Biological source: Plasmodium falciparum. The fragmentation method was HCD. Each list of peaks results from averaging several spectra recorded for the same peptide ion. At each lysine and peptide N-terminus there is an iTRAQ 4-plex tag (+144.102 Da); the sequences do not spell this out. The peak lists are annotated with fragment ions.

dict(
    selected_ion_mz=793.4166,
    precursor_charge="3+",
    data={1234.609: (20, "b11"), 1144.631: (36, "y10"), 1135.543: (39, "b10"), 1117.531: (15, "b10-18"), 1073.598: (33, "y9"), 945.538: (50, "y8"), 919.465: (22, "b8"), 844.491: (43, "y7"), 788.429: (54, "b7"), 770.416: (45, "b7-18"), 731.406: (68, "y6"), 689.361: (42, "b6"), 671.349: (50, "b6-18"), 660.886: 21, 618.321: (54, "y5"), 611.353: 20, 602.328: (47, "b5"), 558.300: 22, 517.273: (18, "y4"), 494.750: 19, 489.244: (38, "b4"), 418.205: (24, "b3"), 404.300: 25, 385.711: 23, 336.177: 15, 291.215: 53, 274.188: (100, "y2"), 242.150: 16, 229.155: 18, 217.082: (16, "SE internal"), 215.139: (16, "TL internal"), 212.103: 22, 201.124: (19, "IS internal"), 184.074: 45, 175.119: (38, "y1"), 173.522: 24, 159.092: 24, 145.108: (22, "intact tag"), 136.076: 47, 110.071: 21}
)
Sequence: TGDAISVMSEVAQTLLTQDVR
Certainty: very high, 99%
Mods: only the fixed ones; Elemental formula: C97[13C]3H172N27[15N]O36S; Theoretical neutral mass: 2377.2281 Da; Share of listed intensity explained: 69%